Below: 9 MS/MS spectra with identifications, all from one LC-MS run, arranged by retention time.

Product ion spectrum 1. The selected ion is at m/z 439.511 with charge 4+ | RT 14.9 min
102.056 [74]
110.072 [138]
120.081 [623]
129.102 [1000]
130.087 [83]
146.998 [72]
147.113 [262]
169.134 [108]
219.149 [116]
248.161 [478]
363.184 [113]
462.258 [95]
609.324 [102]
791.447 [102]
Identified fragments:
ion	m/z
immonium E	102.056
immonium H	110.072
immonium F	120.081
b2 2+	129.102
y1-NH3	130.087
y1	147.113
y2	248.161
y3	363.184
y4	462.258
y5	609.324
Putative peptide: KKPVSKHELVFVDTK (strong)
Modifications: none; Elemental formula: C81H135N21O22; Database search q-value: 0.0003; Order taken from the database: P3-V10

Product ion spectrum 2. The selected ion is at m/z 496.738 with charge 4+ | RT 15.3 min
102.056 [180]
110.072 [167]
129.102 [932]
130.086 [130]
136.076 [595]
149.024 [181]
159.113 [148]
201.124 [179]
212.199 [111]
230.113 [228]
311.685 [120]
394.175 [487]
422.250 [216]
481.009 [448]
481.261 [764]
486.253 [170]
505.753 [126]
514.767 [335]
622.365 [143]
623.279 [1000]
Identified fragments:
ion	m/z
immonium E	102.056
immonium H	110.072
y1-H2O	129.102
y1-NH3	130.086
immonium Y	136.076
int LS	201.124
int TQ	230.113
b6 2+	311.685
y3	394.175
b4	422.250
b9 2+	486.253
b10-H2O 2+	505.753
b6	622.365
y5	623.279
Putative peptide: KGHVLSYEGGM[Oxidation]SVTQC[Carbamidomethyl]SK (strong)
Modifications: oxidation on M11 and carbamidomethylation on C16; Elemental formula: C82H134N24O29S2; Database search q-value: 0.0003; Order taken from the database: K1-V4, L5-S6, Y7-G9, G10-V13, T14-Q15, C16-K18

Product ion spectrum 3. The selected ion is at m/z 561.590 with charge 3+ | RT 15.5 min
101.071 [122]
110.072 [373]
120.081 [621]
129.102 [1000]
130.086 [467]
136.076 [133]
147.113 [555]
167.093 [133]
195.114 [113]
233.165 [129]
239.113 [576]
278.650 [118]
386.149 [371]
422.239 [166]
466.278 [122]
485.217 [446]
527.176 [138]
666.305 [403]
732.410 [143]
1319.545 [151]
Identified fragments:
ion	m/z
immonium Q	101.071
immonium H	110.072
immonium F	120.081
y1-H2O	129.102
y1-NH3	130.086
y1	147.113
b2	239.113
b3	386.149
y3	422.239
b4	485.217
y5	666.305
Putative peptide: THM[Oxidation]VVANTM[Oxidation]EDFQK (strong)
Modifications: oxidation on M3 and oxidation on M9; Elemental formula: C70H111N19O25S2; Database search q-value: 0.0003; Order taken from the database: T1-H2, V5-M9, E10-D11, F12-Q13

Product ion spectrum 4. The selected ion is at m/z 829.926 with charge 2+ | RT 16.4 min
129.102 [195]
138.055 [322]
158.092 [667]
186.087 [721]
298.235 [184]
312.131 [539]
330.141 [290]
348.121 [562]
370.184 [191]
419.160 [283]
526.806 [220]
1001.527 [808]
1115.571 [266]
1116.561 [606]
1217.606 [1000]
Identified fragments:
ion	m/z
y1-H2O	129.102
a2	158.092
b2	186.087
b4-H2O	312.131
b4	330.141
y9	1001.527
y10	1115.571
Putative peptide: NASGLTNGLSSQERPK (strong)
Modifications: none; Elemental formula: C67H115N23O26; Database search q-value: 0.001; Order taken from the database: N1-A2, S3-G4, L5-T6, G8-K16

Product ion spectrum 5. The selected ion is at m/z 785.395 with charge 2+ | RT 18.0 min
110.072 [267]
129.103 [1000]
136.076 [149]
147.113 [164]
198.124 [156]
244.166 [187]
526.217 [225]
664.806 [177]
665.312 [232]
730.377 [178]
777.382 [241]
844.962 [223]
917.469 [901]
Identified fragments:
ion	m/z
immonium H	110.072
y1-H2O	129.103
y1	147.113
y2	244.166
y12 2+	664.806
y12 2+ M+1	665.312
y9	917.469
Putative peptide: KIC[Carbamidomethyl]NHPDLFSGGPK (strong)
Modifications: carbamidomethylation on C3; Elemental formula: C69H108N20O20S; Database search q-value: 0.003; Order taken from the database: K1-I2, C3-H5, P6-G12

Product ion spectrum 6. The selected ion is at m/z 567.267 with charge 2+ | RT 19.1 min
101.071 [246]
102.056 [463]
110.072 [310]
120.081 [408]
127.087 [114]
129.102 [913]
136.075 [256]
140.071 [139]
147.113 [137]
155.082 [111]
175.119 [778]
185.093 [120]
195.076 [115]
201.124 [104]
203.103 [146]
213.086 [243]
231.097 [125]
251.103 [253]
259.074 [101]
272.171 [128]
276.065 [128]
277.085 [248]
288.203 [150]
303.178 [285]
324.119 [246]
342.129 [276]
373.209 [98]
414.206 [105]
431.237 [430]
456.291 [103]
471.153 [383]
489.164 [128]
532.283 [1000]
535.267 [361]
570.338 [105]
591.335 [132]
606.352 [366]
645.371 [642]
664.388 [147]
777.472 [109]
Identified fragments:
ion	m/z
immonium Q	101.071
immonium E	102.056
y1	175.119
a2	185.093
b2-H2O	195.076
int TE-CO	203.103
b2	213.086
int TE	231.097
int EM[Oxidation]-H2O	259.074
int EM[Oxidation]	277.085
y2	303.178
b3-H2O	324.119
b3	342.129
y3-NH3	414.206
y3	431.237
b4-H2O	471.153
b4	489.164
y4	532.283
precursor-CH4SO 2+	535.267
y5	645.371
Putative peptide: [Gln->pyro-Glu]-QTEM[Oxidation]LTQQR (very strong)
Modifications: cyclisation to pyroglutamate on the N-terminus and oxidation on M4; Elemental formula: C45H76N14O18S; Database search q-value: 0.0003; Order taken from the database: Q1-T2

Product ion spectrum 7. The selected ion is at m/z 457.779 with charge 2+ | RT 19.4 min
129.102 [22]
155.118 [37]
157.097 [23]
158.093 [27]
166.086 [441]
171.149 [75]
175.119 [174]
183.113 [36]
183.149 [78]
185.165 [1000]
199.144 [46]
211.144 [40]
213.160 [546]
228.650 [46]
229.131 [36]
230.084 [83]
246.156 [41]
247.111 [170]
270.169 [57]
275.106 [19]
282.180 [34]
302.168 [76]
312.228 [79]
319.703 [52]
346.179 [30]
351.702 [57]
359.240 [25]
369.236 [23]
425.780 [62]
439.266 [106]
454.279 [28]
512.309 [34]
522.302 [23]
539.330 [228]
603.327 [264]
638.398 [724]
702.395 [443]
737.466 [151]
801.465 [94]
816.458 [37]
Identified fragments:
ion	m/z
y1-NH3	158.093
int VV-CO	171.149
y1	175.119
int PI-CO	183.149
a2	185.165
int VV	199.144
int PI	211.144
b2	213.160
y4 2+	228.650
y2-NH3	229.131
y2	246.156
int VM[Oxidation]	247.111
y5-CH4SO 2+	270.169
int PIA	282.180
y5 2+	302.168
b3	312.228
y6-CH4SO 2+	319.703
int VVM[Oxidation]	346.179
y6 2+	351.702
y3	359.240
precursor-CH4SO 2+	425.780
y4-NH3	439.266
y5-CH4SO	539.330
y5	603.327
y6-CH4SO	638.398
y6	702.395
y7-CH4SO	737.466
y7	801.465
Putative peptide: IVVM[Oxidation]PIAR (very strong)
Modifications: oxidation on M4; Elemental formula: C41H75N11O10S; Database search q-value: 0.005; Order taken from the database: none

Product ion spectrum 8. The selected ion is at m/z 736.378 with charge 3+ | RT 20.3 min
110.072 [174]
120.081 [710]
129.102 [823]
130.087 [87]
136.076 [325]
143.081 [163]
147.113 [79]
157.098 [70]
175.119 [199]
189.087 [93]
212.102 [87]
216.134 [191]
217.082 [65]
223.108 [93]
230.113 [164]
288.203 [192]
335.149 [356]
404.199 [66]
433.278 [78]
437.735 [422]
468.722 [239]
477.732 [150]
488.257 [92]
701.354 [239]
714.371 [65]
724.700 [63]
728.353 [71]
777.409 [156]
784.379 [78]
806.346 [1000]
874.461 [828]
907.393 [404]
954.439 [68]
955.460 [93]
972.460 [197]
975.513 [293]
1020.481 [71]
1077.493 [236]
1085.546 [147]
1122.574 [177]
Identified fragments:
ion	m/z
immonium F	120.081
y1-H2O	129.102
y1-NH3	130.087
int AA	143.081
y1	147.113
a2	189.087
int AAS-H2O	212.102
int SK	216.134
b2	217.082
int AAS	230.113
y4	433.278
y9 2+	437.735
b10-H2O 2+	477.732
y10 2+	488.257
y8	777.409
b8	784.379
y9	874.461
b10-H2O	954.439
b10	972.460
y10	975.513
b11	1085.546
y11	1122.574
Putative peptide: DTSKPTPGTSLFTPSEGAASKK (strong)
Modifications: none; Elemental formula: C95H155N25O35; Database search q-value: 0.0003; Order taken from the database: D1-T2, S3-G8, T9-S10, S15-A18, A19-K21

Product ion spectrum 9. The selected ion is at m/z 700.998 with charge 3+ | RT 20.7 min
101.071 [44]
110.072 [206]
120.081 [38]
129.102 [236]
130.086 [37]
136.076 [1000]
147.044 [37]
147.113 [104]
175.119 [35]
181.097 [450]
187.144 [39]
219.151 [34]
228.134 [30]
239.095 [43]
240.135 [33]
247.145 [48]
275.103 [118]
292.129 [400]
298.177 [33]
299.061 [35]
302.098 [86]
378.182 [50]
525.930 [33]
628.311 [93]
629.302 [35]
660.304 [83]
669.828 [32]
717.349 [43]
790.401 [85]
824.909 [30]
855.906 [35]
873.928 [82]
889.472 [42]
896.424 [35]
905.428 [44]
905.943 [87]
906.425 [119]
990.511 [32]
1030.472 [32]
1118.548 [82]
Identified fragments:
ion	m/z
immonium Q	101.071
immonium H	110.072
immonium F	120.081
y1-H2O	129.102
y1-NH3	130.086
immonium Y	136.076
y1	147.113
int VF-CO	219.151
int QV	228.134
int VF	247.145
b2-NH3	275.103
b2	292.129
int VFM	378.182
y11 2+	660.304
y14 2+	855.906
y15-H2O 2+	896.424
y15 2+	905.428
y10-CH4SO	1118.548
Putative peptide: YQVFMLHSNM[Oxidation]QTSDQKK (strong)
Modifications: oxidation on M10; Elemental formula: C90H141N25O29S2; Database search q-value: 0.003; Order taken from the database: Y1-Q2, F4-L6, H7-K16

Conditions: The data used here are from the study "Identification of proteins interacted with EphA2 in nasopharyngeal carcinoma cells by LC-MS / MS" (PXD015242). Sample origin: Homo sapiens. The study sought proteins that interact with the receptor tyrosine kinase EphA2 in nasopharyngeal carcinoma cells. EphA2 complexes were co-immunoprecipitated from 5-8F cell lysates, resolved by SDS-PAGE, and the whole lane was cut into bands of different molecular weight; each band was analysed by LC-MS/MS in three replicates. The sample: strain: 5-8F nasopharyngeal carcinoma cell line; material: cell lysate; health: nasopharyngeal carcinoma; extract: anti-EphA2 co-immunoprecipitate, SDS-PAGE in-gel tryptic digest. The digestion used trypsin. Recorded with HCD fragmentation (instrument: Q Exactive).